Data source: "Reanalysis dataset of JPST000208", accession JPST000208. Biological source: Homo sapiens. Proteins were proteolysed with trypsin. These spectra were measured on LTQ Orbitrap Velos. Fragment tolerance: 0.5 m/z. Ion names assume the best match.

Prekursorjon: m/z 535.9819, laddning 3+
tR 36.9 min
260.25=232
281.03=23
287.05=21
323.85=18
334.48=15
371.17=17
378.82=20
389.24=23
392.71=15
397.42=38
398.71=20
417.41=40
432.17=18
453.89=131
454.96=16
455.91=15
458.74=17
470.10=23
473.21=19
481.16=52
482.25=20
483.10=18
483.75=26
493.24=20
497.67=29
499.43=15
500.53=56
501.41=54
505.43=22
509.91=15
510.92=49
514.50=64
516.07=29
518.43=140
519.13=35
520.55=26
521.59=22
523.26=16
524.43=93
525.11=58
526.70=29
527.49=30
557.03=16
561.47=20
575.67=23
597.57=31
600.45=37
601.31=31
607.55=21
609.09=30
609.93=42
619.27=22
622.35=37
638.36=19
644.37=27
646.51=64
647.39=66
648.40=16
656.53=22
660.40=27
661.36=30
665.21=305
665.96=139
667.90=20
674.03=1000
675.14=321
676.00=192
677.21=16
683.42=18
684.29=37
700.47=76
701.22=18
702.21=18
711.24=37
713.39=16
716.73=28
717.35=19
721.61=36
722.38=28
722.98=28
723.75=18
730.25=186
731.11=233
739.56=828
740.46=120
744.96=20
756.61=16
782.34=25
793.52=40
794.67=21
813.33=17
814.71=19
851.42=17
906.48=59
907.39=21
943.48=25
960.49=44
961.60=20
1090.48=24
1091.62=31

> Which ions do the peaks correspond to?
mz,ion
260.25,y2
389.24,y3
646.51,y5
793.52,y6
397.42,y6++
906.48,y7
453.89,y7++
739.56,y12++
700.47,b6
960.49,b8
674.03,b11++
665.21,b11-H2O++
518.43,y4 or y8++
730.25,b12++ or y12-H2O++
794.67,y6 M+1
907.39,y7 M+1
961.60,b8 M+1

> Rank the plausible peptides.
KKSNLELFKEELK - almost certain

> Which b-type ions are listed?
b6, b8 and b11.

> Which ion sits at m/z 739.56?
m/z 739.56 corresponds to y12++, i.e. the last 12 residues (KSNLELFKEELK), charge 2+.

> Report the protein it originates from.
U2 snRNP-associated SURP motif-containing protein (U2SURP, O15042), residues 200 to 212.